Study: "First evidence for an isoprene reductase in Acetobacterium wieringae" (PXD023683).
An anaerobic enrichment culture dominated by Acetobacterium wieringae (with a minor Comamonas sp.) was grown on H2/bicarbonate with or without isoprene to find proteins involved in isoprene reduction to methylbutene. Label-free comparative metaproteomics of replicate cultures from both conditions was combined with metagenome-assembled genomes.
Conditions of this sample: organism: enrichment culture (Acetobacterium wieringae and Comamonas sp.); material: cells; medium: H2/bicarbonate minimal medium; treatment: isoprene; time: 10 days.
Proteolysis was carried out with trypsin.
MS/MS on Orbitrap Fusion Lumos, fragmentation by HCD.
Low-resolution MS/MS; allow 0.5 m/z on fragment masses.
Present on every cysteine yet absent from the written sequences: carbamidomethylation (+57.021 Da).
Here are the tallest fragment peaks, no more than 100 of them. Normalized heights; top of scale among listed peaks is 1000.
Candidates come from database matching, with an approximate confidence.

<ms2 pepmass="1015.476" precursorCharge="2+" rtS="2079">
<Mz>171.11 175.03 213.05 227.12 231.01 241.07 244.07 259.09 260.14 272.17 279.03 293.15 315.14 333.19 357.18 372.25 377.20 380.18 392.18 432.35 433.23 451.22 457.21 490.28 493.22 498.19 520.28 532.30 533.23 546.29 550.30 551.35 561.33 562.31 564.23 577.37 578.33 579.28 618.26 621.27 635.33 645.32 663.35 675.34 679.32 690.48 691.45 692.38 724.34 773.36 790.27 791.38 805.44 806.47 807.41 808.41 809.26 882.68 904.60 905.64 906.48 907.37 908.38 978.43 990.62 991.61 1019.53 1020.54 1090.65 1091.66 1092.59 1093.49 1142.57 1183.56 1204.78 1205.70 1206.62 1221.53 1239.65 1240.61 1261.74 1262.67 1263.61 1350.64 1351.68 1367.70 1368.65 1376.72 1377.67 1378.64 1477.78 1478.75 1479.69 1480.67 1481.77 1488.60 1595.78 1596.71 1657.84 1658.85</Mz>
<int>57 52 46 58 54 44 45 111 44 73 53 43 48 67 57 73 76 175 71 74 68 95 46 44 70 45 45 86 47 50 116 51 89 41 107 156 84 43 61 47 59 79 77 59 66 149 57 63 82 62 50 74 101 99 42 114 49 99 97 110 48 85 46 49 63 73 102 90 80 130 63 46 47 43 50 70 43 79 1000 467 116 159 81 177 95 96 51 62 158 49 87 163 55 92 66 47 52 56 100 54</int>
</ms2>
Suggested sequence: VATYDLQPEMSAYEVADK
Conf.: almost certain, 99%
Modifications: none; Chemical formula: C89H136N20O32S; Calculated monoisotopic mass: 2028.9350 Da; Matched intensity: 40%; Measured neutral mass: 2028.937 Da; Peptide ends: one end was not made by the enzyme; Residues whose order the peaks leave open: V1-A2, E9-M10, S11-A12, A16-K18
Matched peaks: b2 at 171.11, b3 at 272.17, y3-H2O at 315.14, y3 at 333.19, y4 at 432.35, b5-H2O at 532.30, b5 at 550.30, b5 13C at 551.35, y5 at 561.33, y5 13C at 562.31, a6 at 635.33, b6-H2O at 645.32, b6 at 663.35, y6 at 724.34, b7-H2O at 773.36, b7 at 791.38, y8 at 882.68, y10 at 1142.57, y11-H2O at 1221.53, y11 at 1239.65, y11 13C at 1240.61, y12-NH3 at 1350.64, y12-NH3 13C at 1351.68, y12 at 1367.70, y12 13C at 1368.65, y13 at 1480.67, y13 13C at 1481.77, y14 at 1595.78, y14 13C at 1596.71